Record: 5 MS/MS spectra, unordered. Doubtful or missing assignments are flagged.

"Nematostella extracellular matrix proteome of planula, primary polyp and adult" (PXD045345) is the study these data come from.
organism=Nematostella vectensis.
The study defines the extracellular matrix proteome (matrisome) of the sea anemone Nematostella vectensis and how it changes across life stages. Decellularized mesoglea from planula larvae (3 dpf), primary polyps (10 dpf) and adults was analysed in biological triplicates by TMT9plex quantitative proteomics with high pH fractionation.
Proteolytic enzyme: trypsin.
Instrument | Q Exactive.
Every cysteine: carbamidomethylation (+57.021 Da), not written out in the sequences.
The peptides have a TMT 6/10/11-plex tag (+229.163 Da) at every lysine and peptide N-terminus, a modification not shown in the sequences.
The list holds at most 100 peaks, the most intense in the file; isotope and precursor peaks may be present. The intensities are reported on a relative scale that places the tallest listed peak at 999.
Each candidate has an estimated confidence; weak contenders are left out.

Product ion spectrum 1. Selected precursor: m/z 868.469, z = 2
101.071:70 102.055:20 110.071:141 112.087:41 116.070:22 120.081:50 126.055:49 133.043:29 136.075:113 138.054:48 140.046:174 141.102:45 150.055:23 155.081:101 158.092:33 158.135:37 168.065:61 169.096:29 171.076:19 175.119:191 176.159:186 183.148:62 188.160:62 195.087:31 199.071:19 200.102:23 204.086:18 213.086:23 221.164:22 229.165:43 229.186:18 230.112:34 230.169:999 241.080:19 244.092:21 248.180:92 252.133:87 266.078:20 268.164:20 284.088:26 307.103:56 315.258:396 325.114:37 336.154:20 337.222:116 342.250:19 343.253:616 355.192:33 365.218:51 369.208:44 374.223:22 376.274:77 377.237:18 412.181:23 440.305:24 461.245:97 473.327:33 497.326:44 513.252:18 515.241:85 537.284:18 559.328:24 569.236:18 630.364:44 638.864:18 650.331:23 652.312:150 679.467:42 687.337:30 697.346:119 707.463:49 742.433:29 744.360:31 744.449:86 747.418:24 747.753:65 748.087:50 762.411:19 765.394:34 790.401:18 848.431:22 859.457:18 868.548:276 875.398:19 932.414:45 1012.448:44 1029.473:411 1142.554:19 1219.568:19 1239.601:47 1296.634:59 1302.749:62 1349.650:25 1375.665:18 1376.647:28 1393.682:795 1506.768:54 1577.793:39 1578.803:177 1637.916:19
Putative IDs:
1) LPGPLPGMGPETGQR | very strong
Molecular formula: C73[13C]4H127N20[15N]O22S
Observed mass: 1734.923 Da
Stretches of unproven order: P10-E11, T12-Q14
What each peak is: 101.071 [immonium Q] | 102.055 [immonium E] | 112.087 [immonium R-NH3] | 155.081 [int. PG] | 158.092 [y1-NH3] | 175.119 [y1] | 230.169 [intact tag] | 252.133 [int. PGP] | 268.164 [int. GPL] | 315.258 [a1] | 343.253 [b1] | 365.218 [int. PGPL] | 440.305 [b2] | 461.245 [y4] | 497.326 [b3] | 515.241 [y10^2+] | 569.236 [int. PGMGPE] | 679.467 [a5] | 687.337 [y6] | 697.346 [y14^2+] | 707.463 [b5] | 744.360 [y7] | 859.457 [precursor-H2O^2+] | 875.398 [y8] | 932.414 [y9] | 1012.448 [y10-NH3] | 1029.473 [y10] | 1142.554 [y11] | 1239.601 [y12] | 1296.634 [y13] | 1375.665 [y14-H2O] | 1376.647 [y14-NH3] | 1393.682 [y14]

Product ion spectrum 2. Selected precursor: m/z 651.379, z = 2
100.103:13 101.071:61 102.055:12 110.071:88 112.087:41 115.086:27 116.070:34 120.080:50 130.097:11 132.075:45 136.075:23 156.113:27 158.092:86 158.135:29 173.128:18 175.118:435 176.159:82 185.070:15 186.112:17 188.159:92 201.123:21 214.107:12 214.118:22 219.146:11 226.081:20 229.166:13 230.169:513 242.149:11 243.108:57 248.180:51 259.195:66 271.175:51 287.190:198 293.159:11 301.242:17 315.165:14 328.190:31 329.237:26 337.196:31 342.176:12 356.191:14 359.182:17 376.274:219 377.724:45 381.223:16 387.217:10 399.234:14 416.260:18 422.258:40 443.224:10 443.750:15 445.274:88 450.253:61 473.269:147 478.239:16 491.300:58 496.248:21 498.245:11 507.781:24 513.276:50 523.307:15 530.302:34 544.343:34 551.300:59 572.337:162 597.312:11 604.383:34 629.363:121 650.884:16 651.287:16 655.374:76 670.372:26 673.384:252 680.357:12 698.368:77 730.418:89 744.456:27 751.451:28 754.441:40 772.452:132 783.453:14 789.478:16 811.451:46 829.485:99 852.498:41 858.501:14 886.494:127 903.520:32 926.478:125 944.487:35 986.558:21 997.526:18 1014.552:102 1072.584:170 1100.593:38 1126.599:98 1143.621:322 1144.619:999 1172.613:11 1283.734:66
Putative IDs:
1) GWVTVNQLR | very strong
Molecular formula: C56[13C]4H97N16[15N]O15
Observed mass: 1300.743 Da
Stretches of unproven order: none
What each peak is: 101.071 [immonium Q] | 112.087 [immonium R-NH3] | 158.092 [y1-NH3] | 175.118 [y1] | 230.169 [intact tag] | 259.195 [a1] | 271.175 [y2-NH3] | 287.190 [b1] | 315.165 [int. TVN] | 342.176 [int. VNQ] | 356.191 [int. NQL] | 399.234 [y3-NH3] | 416.260 [y3] | 443.224 [int. TVNQ] | 445.274 [a2] | 473.269 [b2] | 513.276 [y4-NH3] | 530.302 [y4] | 544.343 [a3] | 572.337 [b3] | 655.374 [b4-H2O] | 673.384 [b4] | 730.418 [y6] | 744.456 [a5] | 754.441 [b5-H2O] | 772.452 [b5] | 829.485 [y7] | 858.501 [a6] | 886.494 [b6] | 986.558 [a7] | 997.526 [b7-NH3] | 1014.552 [b7]

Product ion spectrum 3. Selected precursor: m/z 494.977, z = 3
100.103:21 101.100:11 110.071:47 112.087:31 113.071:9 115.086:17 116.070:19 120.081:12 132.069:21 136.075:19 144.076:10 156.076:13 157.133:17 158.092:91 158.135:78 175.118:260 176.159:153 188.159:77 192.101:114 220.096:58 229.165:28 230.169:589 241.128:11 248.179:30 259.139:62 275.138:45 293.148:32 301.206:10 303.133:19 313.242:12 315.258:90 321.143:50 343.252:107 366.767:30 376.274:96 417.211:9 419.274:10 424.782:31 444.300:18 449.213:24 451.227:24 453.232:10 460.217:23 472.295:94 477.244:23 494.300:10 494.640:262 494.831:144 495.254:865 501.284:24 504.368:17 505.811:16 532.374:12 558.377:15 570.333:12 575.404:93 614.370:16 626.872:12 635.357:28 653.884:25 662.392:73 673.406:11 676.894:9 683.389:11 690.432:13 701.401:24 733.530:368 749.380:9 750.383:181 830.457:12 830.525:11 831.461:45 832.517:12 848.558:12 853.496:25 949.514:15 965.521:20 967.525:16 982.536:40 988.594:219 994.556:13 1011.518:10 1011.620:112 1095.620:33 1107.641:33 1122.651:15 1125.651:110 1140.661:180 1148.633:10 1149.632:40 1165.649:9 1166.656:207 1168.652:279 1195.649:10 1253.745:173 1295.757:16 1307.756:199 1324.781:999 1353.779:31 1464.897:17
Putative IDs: no confident match
Observed mass: 1481.909 Da

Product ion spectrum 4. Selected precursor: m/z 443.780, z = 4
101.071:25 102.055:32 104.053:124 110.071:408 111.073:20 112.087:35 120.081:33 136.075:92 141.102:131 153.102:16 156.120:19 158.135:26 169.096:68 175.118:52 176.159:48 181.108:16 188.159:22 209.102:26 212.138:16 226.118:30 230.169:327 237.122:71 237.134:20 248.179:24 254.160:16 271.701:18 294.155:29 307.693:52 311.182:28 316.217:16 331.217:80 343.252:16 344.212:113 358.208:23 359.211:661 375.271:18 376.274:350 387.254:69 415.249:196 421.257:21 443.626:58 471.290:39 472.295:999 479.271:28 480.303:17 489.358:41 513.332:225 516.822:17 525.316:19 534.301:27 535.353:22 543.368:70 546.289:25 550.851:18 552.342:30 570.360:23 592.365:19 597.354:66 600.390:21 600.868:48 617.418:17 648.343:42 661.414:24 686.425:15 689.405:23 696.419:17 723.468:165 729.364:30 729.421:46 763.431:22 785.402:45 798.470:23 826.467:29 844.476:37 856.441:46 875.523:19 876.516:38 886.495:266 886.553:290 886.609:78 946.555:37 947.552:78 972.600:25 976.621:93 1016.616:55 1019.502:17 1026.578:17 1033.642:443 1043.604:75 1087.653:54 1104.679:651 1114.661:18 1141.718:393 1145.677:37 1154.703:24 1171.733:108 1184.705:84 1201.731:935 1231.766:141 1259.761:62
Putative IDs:
1) ELVPAGPRPLHK | strong
Molecular formula: C76[13C]8H140N20[15N]2O19
Observed mass: 1771.091 Da
Stretches of unproven order: P7-R8, P9-L10
What each peak is: 102.055 [immonium E] | 110.071 [immonium H] | 111.073 [immonium H isotope] | 112.087 [immonium R-NH3] | 141.102 [int. PA-CO] | 169.096 [int. PA] | 226.118 [int. PAG] | 230.169 [intact tag] | 254.160 [int. PR] | 311.182 [int. GPR] | 331.217 [a1] | 359.211 [b1] | 376.274 [y1] | 472.295 [b2] | 479.271 [int. PAGPR] | 480.303 [y6-NH3^2+] | 513.332 [y2] | 525.316 [b8^2+] | 543.368 [a3] | 723.468 [y4] | 875.523 [b7-H2O] | 886.553 [precursor^2+] | 976.621 [y6] | 1016.616 [y7-NH3] | 1033.642 [y7] | 1087.653 [y8-NH3] | 1104.679 [y8] | 1184.705 [y9-NH3] | 1201.731 [y9] | 1231.766 [a10] | 1259.761 [b10]

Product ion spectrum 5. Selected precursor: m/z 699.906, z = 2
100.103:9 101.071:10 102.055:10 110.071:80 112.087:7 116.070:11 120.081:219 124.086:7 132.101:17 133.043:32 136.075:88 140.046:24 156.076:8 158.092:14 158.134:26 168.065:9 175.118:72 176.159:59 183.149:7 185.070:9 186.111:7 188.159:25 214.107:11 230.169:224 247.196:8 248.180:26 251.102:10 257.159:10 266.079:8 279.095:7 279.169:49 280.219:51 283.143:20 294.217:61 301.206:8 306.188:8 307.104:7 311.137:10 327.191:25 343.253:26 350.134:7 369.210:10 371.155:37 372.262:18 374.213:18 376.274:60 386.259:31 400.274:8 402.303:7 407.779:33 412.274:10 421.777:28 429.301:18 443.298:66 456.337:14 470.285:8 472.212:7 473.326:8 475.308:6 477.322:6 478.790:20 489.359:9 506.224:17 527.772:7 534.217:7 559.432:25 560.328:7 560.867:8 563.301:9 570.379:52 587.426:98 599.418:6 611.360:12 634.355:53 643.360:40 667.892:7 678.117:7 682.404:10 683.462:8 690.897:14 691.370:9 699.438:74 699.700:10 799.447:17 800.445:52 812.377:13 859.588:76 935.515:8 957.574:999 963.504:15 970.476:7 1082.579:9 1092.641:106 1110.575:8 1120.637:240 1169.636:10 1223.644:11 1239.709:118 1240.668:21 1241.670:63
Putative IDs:
1) KPSADYFL | moderate
Observed mass: 1397.797 Da
What each peak is: 120.081 [immonium F] | 132.101 [y1] | 136.075 [immonium Y] | 230.169 [intact tag] | 251.102 [int. DY-CO] | 279.095 [int. DY] | 279.169 [y2] | 283.143 [int. YF-CO] | 311.137 [int. YF] | 350.134 [int. ADY] | 371.155 [int. PSAD] | 421.777 [b4^2+] | 470.285 [b5-H2O^2+] | 534.217 [int. PSADY] | 559.432 [a1] | 587.426 [b1] | 634.355 [b7^2+] | 690.897 [precursor-H2O^2+] | 812.377 [y7] | 957.574 [b5] | 1092.641 [a6] | 1120.637 [b6]